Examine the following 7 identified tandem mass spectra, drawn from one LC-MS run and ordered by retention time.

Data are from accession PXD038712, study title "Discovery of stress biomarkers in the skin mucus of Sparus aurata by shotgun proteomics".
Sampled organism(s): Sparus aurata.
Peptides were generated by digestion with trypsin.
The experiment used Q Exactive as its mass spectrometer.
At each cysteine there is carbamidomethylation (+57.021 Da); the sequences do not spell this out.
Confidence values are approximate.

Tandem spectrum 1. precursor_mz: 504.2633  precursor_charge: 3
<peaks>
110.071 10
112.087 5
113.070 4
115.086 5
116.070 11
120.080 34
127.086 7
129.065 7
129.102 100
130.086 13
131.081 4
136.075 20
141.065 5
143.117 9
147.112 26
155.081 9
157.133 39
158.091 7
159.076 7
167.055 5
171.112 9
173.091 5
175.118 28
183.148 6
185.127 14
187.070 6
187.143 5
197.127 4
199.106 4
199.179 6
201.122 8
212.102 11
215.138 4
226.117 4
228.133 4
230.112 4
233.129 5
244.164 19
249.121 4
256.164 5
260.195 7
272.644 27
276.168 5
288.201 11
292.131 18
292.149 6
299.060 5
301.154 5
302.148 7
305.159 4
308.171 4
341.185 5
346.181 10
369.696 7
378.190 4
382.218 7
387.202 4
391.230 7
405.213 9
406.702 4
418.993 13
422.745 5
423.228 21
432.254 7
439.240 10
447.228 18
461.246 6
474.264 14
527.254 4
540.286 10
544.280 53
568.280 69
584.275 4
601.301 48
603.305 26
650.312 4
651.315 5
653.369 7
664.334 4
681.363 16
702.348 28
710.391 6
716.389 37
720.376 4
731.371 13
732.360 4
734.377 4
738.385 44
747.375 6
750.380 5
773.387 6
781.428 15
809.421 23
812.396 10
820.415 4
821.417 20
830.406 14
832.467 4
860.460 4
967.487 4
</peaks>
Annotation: b6 at 568.280; y5 at 544.280; y6 at 601.301; b8 at 738.385; y7 at 702.348; y1 at 175.118; y5++ at 272.644; b9 at 809.421; y4 at 447.228; b7 at 681.363; a9 at 781.428; y9 at 830.406; internal-GAT-H2O at 212.102; a6 at 540.286; b5 at 439.240; y3 at 346.181; y9-H2O at 812.396; internal-LG-CO at 143.117; b9++ at 405.213; internal-LG at 171.112; internal-GP at 155.081; a7 at 653.369; b8++ at 369.696; internal-TG at 159.076; internal-GP-CO at 127.086; internal-AG at 129.065; y1-NH3 at 158.091; b4 at 382.218; y6-H2O++ at 292.149; a8 at 710.391; y8 at 773.387; internal-GE at 187.070; internal-AT at 173.091; y6++ at 301.154; b7++ at 341.185; internal-TG-H2O at 141.065; R-NH3 immonium at 112.087; y6-NH3 at 584.275; internal-GPA at 226.117; b11 at 967.487; b8-H2O at 720.376; internal-GAT at 230.112; y9-H2O++ at 406.702; internal-TG-CO at 131.081; b7-NH3 at 664.334; internal-PT at 199.106; y5-NH3 at 527.254; y8-H2O++ at 378.190
Proposed peptide: RGPAGELGATGPTGNR
Match confidence: 0.99
Cleavages seen: 11 of 15
Source protein: Collagen, type I, alpha 2 (COL1A2, A0A671TPX8)
Residues whose order the peaks leave open: R1-A4, G14-N15

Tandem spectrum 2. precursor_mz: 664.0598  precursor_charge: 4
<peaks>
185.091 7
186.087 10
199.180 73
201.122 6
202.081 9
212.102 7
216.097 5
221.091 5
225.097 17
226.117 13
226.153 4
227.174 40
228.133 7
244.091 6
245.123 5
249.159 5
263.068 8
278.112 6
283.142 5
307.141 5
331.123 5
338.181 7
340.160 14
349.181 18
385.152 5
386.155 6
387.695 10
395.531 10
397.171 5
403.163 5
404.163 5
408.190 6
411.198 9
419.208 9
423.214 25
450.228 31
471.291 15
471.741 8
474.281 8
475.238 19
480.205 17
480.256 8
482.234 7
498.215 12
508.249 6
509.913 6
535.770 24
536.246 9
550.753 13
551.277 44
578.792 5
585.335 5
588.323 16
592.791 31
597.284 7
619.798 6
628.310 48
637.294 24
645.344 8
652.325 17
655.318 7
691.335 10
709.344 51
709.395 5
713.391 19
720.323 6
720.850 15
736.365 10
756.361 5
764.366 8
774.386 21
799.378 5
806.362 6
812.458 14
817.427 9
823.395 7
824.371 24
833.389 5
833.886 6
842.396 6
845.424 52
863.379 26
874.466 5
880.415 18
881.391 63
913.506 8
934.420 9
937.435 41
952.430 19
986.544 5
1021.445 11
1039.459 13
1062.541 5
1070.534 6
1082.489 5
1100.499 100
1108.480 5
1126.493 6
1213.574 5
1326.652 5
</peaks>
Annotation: y9 at 881.391; b8 at 845.424; y7 at 709.344; b12++ at 628.310; y5 at 551.277; y4 at 450.228; b11++ at 592.791; y9-H2O at 863.379; b8++ at 423.214; b10++ at 535.770; y8 at 824.371; b7 at 774.386; b4 at 475.238; y10 at 952.430; y3 at 349.181; y6 at 652.325; b2 at 225.097; b5 at 588.323; b14++ at 720.850; internal-PQN at 340.160; y11 at 1039.459; internal-PQ at 226.117; y11-H2O at 1021.445; y7-H2O at 691.335; b7++ at 387.695; internal-NA at 186.087; b11+++ at 395.531; internal-NS at 202.081; b12+++ at 419.208; a8 at 817.427; y10-H2O at 934.420; internal-APQN at 411.198; b15++ at 764.366; b6 at 645.344; b9++ at 471.741; b3 at 338.181; internal-PQNAA at 482.234; b13-NH3++ at 655.318; b10 at 1070.534; y12 at 1126.493; b15+++ at 509.913; b17-H2O++ at 842.396; internal-AGD at 244.091; b12-NH3++ at 619.798; y8-H2O at 806.362; y2-NH3 at 245.123; b13 at 1326.652; internal-SAG at 216.097; y12-H2O at 1108.480; internal-SAGD at 331.123
Proposed peptide: SHLHIGEAPQNAANSSSAGDGTTTSSR
Match confidence: 0.99
Cleavages seen: 23 of 26
Source protein: TBC1 domain family member 4 (TBC1D4, A0A671UNP5)
Residues whose order the peaks leave open: S1-H2, S25-R27
Likely co-fragmented peptide: IIYGGSVTGATCK, 2+, precursor 663.84. Ions: b2 at 227.174; y2 at 307.141; y3 at 408.190; y5 at 536.246; y6 at 637.294; y7 at 736.365; y8 at 823.395; y9 at 880.415; y10 at 937.435; y11 at 1100.499

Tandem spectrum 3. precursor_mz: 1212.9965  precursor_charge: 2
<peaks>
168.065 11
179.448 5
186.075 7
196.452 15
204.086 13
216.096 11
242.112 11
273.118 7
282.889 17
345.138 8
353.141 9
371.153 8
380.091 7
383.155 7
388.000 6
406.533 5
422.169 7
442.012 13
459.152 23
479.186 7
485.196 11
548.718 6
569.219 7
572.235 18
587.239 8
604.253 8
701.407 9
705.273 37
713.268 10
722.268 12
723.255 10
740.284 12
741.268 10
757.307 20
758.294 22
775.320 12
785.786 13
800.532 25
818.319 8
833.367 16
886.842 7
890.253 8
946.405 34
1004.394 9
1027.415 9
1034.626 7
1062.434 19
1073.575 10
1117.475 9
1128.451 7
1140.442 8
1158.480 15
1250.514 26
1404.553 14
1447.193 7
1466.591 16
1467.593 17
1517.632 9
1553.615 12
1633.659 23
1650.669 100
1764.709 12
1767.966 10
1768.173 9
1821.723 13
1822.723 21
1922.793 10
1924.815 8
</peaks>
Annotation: y15 at 1650.669; y6 at 705.273; y11 at 1250.514; internal-PDMD at 459.152; y15-NH3 at 1633.659; b8-NH3 at 758.294; y17 M+1 at 1822.723; b8-H2O at 757.307; y9 at 1062.434; internal-PDMDL at 572.235; y13 M+1 at 1467.593; y7 at 833.367; y13 at 1466.591; y17 at 1821.723; y16 at 1764.709; y14 at 1553.615; b8 at 775.320; b5-H2O at 485.196; b3-H2O at 242.112; internal-NT at 216.096; y18 at 1922.793; internal-TEN at 345.138; b6 at 604.253; b4-H2O at 371.153; internal-NTG at 273.118
Proposed peptide: GTTENTGNPSSESTDNKPDMDLD
Match confidence: 0.90
Cleavages seen: 10 of 22
Source protein: Heat shock protein 4b (HSPA4, A0A671WZR4)
Residues whose order the peaks leave open: G1-N5, S11-E12, S13-T14, D15-N16, P18-D23

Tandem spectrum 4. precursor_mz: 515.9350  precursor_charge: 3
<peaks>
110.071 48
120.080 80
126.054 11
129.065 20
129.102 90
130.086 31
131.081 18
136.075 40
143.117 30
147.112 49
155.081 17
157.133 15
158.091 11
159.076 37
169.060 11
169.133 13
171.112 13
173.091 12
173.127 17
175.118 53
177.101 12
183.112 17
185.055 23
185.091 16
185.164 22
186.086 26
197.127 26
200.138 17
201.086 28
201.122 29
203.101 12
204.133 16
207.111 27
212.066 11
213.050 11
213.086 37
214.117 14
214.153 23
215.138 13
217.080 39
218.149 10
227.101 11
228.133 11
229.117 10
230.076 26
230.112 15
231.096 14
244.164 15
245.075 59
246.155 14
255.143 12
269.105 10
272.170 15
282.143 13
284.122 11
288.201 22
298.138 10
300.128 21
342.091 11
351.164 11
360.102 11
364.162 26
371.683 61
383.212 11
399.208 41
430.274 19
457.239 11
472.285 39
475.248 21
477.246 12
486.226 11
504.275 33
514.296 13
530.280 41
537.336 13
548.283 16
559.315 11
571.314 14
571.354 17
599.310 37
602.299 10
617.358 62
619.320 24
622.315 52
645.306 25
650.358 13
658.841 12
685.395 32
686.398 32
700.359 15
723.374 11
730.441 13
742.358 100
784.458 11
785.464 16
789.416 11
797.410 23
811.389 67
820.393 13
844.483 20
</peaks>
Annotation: y1-H2O at 129.102; F immonium at 120.080; b7 at 811.389; y5 at 622.315; y1 at 147.112; b5 at 599.310; y1-NH3 at 130.086; y2-NH3 at 201.122; y4 at 475.248; y2-H2O at 200.138; a2 at 157.133; a5 at 571.314; y4-H2O at 457.239; y2 at 218.149
Proposed peptide: LAREEPDIFEQAK
Match confidence: 0.99
Cleavages seen: 6 of 12
Source protein: Zona occludens protein 1 (TJP1, A0A671VA51)
Residues whose order the peaks leave open: L1-E5, P6-D7, E10-Q11
Likely co-fragmented peptide: DNTEDDIPDFHAR, 3+, precursor 515.56. Ions: y1 at 175.118; b2 at 230.076; y2 at 246.155; y3 at 383.212; y4 at 530.280; y5 at 645.306; y6 at 742.358

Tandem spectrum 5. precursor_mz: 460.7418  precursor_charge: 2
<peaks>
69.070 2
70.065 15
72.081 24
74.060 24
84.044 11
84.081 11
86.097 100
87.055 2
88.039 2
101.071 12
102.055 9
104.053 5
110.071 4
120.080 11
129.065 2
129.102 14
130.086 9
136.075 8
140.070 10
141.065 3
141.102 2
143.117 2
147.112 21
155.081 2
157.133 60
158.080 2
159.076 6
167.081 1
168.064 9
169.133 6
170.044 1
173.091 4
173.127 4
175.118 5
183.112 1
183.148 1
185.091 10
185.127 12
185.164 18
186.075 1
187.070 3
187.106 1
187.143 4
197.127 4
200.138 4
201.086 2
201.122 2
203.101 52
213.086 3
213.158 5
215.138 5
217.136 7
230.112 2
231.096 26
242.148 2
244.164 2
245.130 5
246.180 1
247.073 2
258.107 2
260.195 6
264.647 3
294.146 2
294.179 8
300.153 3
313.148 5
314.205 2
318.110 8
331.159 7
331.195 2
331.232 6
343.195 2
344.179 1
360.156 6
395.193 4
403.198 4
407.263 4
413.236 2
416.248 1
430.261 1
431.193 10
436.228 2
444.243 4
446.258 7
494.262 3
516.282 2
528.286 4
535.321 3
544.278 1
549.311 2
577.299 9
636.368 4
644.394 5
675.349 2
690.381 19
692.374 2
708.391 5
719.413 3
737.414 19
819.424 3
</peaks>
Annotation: L/I immonium at 86.097; a2 at 203.101; b2 at 231.096; a1 at 74.060; y1 at 147.112; y6 at 690.381; y1-H2O at 129.102; E-H2O immonium at 84.044; K-NH3 immonium at 84.081; internal-LMDA at 431.193; y1-NH3 at 130.086; y5 at 577.299; E immonium at 102.055; internal-MDA at 318.110; y4 at 446.258; internal-LMD at 360.156; y2 at 260.195; y3 at 331.232; M immonium at 104.053; internal-DAI at 300.153; b2-H2O at 213.086; y7 at 819.424; D immonium at 88.039; y3-NH3 at 314.205; b3 at 344.179
Proposed peptide: TELMDAIK
Match confidence: 0.99
Cleavages seen: 7 of 7
Source protein: 26S proteasome non-ATPase regulatory subunit 6 (PSMD6, A0A671UKP9)
Residues whose order the peaks leave open: none

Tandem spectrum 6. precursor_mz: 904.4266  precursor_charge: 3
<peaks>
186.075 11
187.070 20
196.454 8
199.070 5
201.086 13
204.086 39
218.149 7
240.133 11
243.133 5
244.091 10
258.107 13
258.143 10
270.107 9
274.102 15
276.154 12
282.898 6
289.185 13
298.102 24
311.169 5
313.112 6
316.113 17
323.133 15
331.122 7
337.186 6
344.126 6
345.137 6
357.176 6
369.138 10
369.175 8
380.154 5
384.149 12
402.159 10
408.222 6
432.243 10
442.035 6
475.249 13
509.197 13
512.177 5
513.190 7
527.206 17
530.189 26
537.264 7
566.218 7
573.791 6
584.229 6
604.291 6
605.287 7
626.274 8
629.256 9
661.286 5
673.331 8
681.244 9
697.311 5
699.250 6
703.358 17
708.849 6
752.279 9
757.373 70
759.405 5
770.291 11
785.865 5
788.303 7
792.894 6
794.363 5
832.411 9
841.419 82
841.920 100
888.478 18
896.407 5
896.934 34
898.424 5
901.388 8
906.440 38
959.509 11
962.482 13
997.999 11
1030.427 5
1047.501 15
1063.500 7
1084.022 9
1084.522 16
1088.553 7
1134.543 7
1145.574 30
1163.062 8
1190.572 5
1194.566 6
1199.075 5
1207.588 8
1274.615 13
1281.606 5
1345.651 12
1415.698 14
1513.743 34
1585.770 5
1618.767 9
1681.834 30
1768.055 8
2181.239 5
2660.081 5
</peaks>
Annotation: y18++ M+1 at 841.920; y18++ at 841.419; y16++ at 757.373; y16 at 1513.743; y19-H2O++ at 896.934; y18 at 1681.834; y12 at 1145.574; b3-H2O at 298.102; b2 at 187.070; y9 at 888.478; y7 at 703.358; b3 at 316.113; b6-H2O at 527.206; y23++ M+1 at 1084.522; internal-TGD at 274.102; y3 at 289.185; y13 at 1274.615; y20++ at 962.482; y5 at 475.249; internal-EA at 201.086; internal-GEA at 258.107; y14 at 1345.651; y10 at 959.509; b9-H2O at 770.291; internal-APA at 240.133; y21++ at 997.999; b4-H2O at 369.138; internal-GDA at 244.091; y23++ at 1084.022; y18-H2O++ at 832.411; internal-PAAE at 369.175; b10 at 901.388; y25++ at 1163.062; y14++ at 673.331; b9 at 788.303; y24++ at 1134.543; internal-GTGD at 331.122; internal-PAPAAE at 537.264; y2 at 218.149; y11 at 1088.553; internal-GDAI at 357.176; y17++ at 792.894; internal-PAPAA at 408.222; b8-H2O at 699.250; y6 at 604.291; internal-PAPA at 337.186; b7-H2O at 584.229; internal-TGDA at 345.137; y15++ at 708.849; internal-IE at 243.133; precursor-H2O+++ at 898.424; internal-APAA at 311.169; b11 at 1030.427
Proposed peptide: EGEAGTGDAIEPAPAAEGEAGKVEGEAAK
Match confidence: 0.99
Cleavages seen: 23 of 28
Source protein: MARCKS-like 1a (marcksl1a, A0A671WFJ7)
Residues whose order the peaks leave open: E1-G2, G7-D8, G21-K22, G25-E26, A28-K29

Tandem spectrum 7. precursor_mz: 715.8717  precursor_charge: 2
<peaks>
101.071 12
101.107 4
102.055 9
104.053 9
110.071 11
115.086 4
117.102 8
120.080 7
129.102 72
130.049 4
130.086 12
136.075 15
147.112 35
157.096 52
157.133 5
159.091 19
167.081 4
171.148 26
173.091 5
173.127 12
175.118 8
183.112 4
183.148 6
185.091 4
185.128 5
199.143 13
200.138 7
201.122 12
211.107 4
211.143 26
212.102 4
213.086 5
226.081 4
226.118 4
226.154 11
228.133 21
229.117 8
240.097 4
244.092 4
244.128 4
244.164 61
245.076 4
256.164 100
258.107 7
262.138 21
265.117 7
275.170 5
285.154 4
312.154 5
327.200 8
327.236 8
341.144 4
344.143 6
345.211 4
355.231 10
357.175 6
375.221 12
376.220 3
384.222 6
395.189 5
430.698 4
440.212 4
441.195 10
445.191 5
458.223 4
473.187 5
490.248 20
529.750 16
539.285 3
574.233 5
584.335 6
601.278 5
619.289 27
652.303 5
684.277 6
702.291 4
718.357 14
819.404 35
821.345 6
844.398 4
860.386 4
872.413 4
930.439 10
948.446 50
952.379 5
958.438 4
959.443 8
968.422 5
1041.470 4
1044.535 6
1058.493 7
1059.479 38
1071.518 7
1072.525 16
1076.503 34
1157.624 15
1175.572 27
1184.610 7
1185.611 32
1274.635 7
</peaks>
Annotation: b3 at 256.164; a2 at 129.102; b2 at 157.096; y8 at 948.446; y9-NH3 at 1059.479; y1 at 147.112; y7 at 819.404; y9 at 1076.503; y10 at 1175.572; y5 at 619.289; internal-VV-CO at 171.148; y2 at 262.138; internal-VQ at 228.133; y4 at 490.248; y9-H2O++ at 529.750; y6 at 718.357; internal-VV at 199.143; y1-NH3 at 130.086; internal-TV-CO at 173.127; y3 at 375.221; Q immonium at 101.071; internal-TV at 201.122; b4 at 355.231; y8-H2O at 930.439; E immonium at 102.055; internal-VE at 229.117; a4 at 327.236; internal-VVQ at 327.200; internal-QE at 258.107; y9-H2O at 1058.493; y11 at 1274.635; internal-VQ-CO at 200.138; internal-VQE at 357.175; internal-VED at 344.143; y5-H2O at 601.278; internal-TVED at 445.191; internal-EDID at 473.187; internal-VE-H2O at 211.107; internal-QE-H2O at 240.097; internal-TV-H2O at 183.112; internal-ED at 245.076; internal-VQET at 458.223; K immonium at 101.107; y2-H2O at 244.128
Proposed peptide: GVVVQETVEDIDK
Match confidence: 0.99
Cleavages seen: 11 of 12
Source protein: Reticulocalbin 3, EF-hand calcium binding domain (rcn3, A0A671VCM1)
Residues whose order the peaks leave open: G1-V2